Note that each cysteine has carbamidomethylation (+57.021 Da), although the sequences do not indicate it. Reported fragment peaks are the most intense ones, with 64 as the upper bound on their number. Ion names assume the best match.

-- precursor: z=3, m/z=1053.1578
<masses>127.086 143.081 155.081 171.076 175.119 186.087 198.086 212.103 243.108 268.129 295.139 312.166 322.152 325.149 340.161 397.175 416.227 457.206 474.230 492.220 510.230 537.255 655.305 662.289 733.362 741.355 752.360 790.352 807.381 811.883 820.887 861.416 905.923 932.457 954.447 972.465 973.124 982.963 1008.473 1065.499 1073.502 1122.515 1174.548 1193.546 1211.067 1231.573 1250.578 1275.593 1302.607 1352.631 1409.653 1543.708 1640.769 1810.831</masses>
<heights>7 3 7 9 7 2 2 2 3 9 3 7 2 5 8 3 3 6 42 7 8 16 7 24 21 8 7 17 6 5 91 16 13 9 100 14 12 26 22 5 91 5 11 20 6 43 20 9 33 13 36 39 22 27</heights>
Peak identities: y1 +R 175.119 | y4 +P[Oxidation]GE 474.230 | y6 +GM 662.289 | y7 +Q 790.352 | y10 +P[Oxidation]GL 1073.502 | y10^2 537.255 | y11 +T 1174.548 | y12 +G 1231.573 | y13 +A 1302.607 | y16 +P[Oxidation]GA 1543.708 | y17 +P 1640.769 | y17^2 820.887 | y19 +P[Oxidation]G 1810.831 | y19^2 905.923 | y20^2 +P 954.447 | y21^2 +G 982.963 | y31^2 1409.653 | b3 +GGA 186.087 | b4 +G 243.108 | b5 +P 340.161 | b7 +P[Oxidation]G 510.230 | b14 1122.515 | b15 +A 1193.546 | b16 +G 1250.578 | y4-17 457.206 | y17-18^2 811.883 | b5-18 322.152 | b7-18 492.220 | a5 312.166 | internal-GP-28 127.086 | internal-AA 143.081 | internal-GP 155.081 | internal-P[Oxidation]G 171.076 | internal-GPP[Oxidation] 268.129 | internal-GPP[Oxidation]G 325.149
Call: GGAGPP[Oxidation]GP[Oxidation]EGGKGAAGPP[Oxidation]GPP[Oxidation]GAAGTP[Oxidation]GLQGMP[Oxidation]GER
Confidence: favoured, 70%
Precursor neutral mass: 3156.452 Da

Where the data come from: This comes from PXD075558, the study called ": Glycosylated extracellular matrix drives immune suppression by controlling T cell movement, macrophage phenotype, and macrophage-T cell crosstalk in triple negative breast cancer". Sample origin: Homo sapiens. The enzyme used for digestion was trypsin. Measurements were performed with Q Exactive as the instrument.